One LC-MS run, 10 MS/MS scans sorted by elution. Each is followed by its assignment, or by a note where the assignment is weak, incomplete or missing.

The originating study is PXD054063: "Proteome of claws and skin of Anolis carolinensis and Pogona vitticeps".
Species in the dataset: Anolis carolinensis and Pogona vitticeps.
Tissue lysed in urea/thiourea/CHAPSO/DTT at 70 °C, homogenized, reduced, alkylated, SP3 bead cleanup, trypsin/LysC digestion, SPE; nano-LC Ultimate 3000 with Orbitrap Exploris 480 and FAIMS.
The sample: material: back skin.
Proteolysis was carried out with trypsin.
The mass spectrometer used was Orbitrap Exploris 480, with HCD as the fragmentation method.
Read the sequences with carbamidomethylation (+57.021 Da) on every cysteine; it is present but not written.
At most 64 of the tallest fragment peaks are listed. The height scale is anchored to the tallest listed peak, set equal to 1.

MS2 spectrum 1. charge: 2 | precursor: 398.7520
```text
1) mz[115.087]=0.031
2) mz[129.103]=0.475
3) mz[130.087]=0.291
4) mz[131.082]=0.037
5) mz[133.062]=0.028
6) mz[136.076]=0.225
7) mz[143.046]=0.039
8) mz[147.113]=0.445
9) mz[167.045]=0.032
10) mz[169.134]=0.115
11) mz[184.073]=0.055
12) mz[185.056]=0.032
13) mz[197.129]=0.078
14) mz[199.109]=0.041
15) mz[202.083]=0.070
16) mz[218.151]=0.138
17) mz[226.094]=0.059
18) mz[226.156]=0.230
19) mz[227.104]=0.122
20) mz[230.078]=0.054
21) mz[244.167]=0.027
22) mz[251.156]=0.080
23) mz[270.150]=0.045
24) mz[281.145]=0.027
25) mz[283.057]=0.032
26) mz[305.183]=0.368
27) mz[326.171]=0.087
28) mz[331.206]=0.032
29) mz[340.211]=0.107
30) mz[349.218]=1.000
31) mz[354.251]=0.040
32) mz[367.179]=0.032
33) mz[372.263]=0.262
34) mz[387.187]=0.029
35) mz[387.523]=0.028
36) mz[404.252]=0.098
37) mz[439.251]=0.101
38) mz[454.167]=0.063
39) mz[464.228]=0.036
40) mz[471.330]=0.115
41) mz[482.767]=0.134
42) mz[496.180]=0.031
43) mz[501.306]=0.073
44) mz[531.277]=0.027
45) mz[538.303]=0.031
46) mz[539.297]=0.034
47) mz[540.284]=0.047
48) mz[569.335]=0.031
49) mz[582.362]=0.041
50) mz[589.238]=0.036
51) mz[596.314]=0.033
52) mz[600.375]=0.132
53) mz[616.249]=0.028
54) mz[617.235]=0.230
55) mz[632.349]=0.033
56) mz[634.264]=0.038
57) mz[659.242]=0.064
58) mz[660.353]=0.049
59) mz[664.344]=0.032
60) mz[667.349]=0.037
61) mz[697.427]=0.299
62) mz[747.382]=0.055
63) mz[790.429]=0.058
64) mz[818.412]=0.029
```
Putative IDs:
  VPEVPKK, likely
Peak labels:
349.218 y6 2+
129.103 y1-H2O
147.113 y1
697.427 y6
130.087 y1-NH3
372.263 y3
226.156 internal PK
600.375 y5
227.104 internal PE
471.330 y4
169.134 a2
340.211 y6-H2O 2+
326.171 b3
197.129 b2
199.109 internal PE-CO
582.362 y5-H2O
354.251 y3-H2O

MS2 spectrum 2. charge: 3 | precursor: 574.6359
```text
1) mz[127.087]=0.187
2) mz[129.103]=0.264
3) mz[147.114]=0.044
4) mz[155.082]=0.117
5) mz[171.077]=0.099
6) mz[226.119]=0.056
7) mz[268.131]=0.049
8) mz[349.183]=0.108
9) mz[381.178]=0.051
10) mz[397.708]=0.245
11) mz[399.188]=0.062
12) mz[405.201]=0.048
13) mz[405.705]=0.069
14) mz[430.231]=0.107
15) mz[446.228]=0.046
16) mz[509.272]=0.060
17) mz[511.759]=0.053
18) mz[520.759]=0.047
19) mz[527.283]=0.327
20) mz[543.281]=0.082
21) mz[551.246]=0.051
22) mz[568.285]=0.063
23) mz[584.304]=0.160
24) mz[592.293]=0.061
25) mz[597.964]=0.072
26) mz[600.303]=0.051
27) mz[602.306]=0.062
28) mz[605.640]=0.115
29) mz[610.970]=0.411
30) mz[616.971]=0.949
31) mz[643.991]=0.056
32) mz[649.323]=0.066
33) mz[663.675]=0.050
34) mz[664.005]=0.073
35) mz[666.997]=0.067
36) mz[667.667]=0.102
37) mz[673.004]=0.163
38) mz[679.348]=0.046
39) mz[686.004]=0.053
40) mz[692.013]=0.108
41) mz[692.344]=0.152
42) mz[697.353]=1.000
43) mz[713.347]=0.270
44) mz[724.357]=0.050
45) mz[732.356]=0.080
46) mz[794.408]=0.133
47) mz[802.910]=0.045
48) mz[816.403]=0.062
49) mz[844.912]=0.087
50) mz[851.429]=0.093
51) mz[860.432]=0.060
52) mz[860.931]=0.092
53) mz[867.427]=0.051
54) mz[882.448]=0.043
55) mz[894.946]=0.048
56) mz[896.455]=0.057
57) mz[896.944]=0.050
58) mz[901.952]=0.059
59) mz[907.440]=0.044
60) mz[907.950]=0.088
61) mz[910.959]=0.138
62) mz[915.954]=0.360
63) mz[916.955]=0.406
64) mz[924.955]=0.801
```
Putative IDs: unassigned

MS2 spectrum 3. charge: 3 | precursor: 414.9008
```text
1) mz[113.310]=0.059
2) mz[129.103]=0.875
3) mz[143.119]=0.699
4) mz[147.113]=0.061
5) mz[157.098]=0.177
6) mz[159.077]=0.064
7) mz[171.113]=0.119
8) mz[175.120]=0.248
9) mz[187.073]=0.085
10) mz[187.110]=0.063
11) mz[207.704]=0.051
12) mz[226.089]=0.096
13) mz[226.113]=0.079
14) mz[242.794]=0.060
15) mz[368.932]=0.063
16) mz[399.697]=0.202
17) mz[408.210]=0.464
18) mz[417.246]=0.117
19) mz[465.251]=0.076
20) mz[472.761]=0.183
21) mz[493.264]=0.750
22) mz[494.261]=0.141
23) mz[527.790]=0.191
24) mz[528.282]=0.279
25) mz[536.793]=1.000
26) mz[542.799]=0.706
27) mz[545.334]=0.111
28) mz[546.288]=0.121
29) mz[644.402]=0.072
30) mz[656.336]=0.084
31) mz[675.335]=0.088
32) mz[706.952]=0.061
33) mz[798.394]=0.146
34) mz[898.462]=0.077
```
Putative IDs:
  GLQRIEELER, probable
Share of listed intensity explained: 40%
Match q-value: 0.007
Species: Pogona vitticeps
Peak labels:
536.793 y8 2+
143.119 a2
528.282 y4-H2O
175.120 y1
527.790 y8-H2O 2+
472.761 y7 2+
546.288 y4
171.113 b2
417.246 y3
675.335 y5

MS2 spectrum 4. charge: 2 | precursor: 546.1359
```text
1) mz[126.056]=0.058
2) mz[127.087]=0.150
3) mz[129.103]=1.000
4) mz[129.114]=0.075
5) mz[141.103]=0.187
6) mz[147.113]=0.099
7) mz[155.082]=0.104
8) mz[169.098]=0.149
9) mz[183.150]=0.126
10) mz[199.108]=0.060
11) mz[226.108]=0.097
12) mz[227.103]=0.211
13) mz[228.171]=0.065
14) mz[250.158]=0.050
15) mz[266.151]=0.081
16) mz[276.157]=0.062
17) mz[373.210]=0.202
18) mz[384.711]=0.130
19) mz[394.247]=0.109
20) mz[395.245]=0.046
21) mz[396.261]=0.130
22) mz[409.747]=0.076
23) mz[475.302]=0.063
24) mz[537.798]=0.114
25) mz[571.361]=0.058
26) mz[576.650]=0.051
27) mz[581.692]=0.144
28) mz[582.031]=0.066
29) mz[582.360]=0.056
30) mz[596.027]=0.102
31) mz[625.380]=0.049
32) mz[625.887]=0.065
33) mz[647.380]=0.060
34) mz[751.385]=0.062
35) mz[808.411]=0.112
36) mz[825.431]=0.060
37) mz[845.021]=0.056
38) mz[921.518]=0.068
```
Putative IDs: unassigned

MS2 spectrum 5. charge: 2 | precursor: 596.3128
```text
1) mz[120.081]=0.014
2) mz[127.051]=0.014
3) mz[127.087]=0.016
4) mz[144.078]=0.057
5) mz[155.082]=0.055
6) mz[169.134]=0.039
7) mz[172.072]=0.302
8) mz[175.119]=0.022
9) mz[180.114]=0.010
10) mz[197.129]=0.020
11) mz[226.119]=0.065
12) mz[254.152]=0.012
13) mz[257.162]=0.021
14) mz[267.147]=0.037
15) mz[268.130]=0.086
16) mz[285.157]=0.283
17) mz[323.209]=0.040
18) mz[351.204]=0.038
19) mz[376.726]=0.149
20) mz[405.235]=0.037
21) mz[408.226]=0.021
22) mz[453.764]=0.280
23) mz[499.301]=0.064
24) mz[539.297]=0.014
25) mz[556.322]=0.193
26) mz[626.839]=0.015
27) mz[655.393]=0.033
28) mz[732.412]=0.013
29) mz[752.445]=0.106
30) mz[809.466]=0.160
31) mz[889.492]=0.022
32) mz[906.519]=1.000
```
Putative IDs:
  GNNPGDHPKKK, unlikely
Peak labels:
906.519 y8
172.072 b2
453.764 y8 2+
809.466 y7
376.726 y6 2+
752.445 y6
144.078 a2
155.082 internal PG
405.235 y7 2+
889.492 y8-NH3
127.087 internal PG-CO
Further peaks fit a co-eluting peptide: NGLPGPVGPAGVR (2+, m/z 595.84): y1 175.119, b3 285.157, y5 499.301, y6 556.322, y7 655.393

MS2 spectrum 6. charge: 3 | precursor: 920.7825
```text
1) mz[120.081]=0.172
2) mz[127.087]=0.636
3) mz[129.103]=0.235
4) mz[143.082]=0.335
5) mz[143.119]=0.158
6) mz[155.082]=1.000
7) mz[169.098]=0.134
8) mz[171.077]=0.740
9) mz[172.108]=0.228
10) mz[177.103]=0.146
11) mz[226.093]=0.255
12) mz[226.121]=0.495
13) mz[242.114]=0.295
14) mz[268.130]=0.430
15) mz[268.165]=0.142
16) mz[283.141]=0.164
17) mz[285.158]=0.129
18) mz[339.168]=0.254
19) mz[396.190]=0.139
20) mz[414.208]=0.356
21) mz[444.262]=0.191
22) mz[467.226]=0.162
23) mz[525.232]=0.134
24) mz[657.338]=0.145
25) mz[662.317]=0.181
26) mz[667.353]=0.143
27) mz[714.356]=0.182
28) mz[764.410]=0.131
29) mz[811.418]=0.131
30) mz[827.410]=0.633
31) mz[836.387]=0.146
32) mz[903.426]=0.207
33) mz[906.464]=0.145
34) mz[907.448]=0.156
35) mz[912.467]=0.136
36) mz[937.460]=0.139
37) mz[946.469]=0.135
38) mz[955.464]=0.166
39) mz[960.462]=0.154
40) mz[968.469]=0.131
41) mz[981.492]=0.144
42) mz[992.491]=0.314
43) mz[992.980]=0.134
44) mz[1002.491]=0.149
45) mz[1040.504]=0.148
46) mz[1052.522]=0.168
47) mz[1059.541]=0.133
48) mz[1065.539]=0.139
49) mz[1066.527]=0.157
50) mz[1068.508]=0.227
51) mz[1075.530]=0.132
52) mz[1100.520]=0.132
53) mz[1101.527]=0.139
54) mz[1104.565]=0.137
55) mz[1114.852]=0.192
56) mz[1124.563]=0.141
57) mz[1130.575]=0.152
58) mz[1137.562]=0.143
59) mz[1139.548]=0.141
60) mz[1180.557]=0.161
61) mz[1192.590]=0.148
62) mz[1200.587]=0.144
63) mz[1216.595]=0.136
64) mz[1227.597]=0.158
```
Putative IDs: unknown

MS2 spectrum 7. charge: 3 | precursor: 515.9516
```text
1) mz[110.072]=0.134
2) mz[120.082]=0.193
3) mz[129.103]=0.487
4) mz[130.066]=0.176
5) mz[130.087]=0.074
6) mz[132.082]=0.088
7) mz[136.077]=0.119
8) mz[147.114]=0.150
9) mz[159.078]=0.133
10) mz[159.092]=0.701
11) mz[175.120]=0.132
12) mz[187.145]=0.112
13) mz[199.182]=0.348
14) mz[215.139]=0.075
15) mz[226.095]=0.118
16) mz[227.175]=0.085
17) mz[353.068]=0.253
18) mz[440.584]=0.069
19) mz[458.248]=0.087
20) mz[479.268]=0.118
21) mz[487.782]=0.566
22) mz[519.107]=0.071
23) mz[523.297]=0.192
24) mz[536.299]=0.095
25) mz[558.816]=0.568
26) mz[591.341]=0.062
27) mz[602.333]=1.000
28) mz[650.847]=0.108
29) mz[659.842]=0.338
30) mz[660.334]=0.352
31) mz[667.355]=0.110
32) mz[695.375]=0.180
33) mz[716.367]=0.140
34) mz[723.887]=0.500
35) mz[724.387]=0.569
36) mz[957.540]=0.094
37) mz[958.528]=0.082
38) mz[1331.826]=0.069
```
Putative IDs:
  VGWSAAPGNVLRYR, confident
Share of listed intensity explained: 60%
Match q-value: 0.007
Species: Pogona vitticeps
Peak labels:
602.333 y11 2+
159.092 imm W
724.387 y13 2+ iso1
558.816 y10 2+
487.782 y8 2+
723.887 y13 2+
129.103 a2
523.297 y9 2+
695.375 y12 2+
159.078 internal SA
175.120 y1
136.077 imm Y
479.268 y8-NH3 2+

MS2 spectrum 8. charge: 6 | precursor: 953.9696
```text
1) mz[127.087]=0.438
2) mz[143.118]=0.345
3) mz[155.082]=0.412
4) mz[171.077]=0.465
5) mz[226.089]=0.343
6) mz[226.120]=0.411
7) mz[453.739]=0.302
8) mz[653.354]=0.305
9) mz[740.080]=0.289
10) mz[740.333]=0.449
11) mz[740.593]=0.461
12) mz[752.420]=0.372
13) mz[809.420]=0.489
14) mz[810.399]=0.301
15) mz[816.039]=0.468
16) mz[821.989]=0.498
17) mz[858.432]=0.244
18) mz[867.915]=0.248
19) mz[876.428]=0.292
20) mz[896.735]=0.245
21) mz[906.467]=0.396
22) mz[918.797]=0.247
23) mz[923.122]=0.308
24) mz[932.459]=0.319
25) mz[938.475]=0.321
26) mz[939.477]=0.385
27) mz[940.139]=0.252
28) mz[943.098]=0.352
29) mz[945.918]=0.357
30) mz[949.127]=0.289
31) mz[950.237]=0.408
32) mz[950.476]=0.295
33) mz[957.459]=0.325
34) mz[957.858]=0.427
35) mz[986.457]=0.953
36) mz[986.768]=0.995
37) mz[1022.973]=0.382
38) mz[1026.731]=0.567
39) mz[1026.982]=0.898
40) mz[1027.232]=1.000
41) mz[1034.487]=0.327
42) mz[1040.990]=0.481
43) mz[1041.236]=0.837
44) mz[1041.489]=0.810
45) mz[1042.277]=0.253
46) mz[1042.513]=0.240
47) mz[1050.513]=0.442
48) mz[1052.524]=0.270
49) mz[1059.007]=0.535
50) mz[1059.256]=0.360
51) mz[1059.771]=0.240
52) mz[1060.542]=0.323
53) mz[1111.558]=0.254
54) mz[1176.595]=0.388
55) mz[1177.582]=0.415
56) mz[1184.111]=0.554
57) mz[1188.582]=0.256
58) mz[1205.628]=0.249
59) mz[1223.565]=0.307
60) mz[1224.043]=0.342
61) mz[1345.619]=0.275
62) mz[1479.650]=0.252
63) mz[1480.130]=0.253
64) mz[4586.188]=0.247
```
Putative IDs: unassigned

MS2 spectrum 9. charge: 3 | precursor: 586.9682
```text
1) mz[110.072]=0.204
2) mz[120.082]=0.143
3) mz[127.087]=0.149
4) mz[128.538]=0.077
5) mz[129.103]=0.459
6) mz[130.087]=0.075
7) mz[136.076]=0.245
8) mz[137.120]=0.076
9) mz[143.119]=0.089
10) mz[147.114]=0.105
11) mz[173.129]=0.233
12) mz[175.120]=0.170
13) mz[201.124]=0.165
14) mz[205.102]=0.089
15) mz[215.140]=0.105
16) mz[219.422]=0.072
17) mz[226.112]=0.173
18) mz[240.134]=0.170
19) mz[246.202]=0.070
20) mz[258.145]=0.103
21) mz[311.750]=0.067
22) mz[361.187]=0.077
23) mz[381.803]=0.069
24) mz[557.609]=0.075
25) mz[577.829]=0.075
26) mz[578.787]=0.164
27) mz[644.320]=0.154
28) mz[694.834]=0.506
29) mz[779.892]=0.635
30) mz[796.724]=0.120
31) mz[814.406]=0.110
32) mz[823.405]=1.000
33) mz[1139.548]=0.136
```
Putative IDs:
  ISGLTMGEEYTFRVR, confident
Share of listed intensity explained: 66%
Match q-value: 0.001
Species: Pogona vitticeps
Peak labels:
823.405 y14 2+
779.892 y13 2+
694.834 y11 2+
136.076 imm Y
173.129 a2
175.120 y1
240.134 b3-H2O
201.124 b2
578.787 y9 2+
644.320 y10 2+
120.082 imm F
1139.548 y9-NH3
814.406 y14-H2O 2+
215.140 internal LT
258.145 b3

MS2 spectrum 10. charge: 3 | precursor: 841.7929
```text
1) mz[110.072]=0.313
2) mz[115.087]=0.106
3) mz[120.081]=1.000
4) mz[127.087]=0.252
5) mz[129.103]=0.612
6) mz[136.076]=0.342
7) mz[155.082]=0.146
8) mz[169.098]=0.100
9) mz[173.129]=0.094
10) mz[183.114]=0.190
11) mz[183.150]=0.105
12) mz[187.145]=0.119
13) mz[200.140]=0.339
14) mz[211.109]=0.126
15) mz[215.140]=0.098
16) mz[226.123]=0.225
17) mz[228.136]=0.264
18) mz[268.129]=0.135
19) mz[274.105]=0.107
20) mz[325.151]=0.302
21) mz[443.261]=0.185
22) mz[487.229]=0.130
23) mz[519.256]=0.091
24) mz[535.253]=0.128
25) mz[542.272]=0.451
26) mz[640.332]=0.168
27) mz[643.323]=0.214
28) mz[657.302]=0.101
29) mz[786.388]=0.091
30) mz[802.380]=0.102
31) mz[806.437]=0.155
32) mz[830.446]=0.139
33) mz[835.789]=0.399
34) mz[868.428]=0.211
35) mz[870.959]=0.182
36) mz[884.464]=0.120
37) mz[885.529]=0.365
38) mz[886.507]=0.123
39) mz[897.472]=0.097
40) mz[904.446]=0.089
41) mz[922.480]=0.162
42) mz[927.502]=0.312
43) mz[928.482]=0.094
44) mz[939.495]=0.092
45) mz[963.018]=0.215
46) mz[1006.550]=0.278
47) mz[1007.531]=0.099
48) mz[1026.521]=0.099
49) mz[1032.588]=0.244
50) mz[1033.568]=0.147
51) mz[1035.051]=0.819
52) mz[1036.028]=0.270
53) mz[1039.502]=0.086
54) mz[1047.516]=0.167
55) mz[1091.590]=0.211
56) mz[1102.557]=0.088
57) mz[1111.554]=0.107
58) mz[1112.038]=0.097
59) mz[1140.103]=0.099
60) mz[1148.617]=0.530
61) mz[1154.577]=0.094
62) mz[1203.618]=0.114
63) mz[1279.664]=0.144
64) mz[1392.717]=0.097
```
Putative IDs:
  QVNLGSALEYVSKNIFTRPSGSR, probable
Share of listed intensity explained: 42%
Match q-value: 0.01
Peak labels:
120.081 imm F
1035.051 y19 2+
1148.617 y21 2+
835.789 parent-H2O 3+
136.076 imm Y
200.140 a2
927.502 y16 2+
325.151 b3-NH3
228.136 b2
963.018 y17 2+
1091.590 y20 2+
443.261 internal SKNI
870.959 y15 2+
806.437 y14 2+
211.109 b2-NH3
1140.103 y21-NH3 2+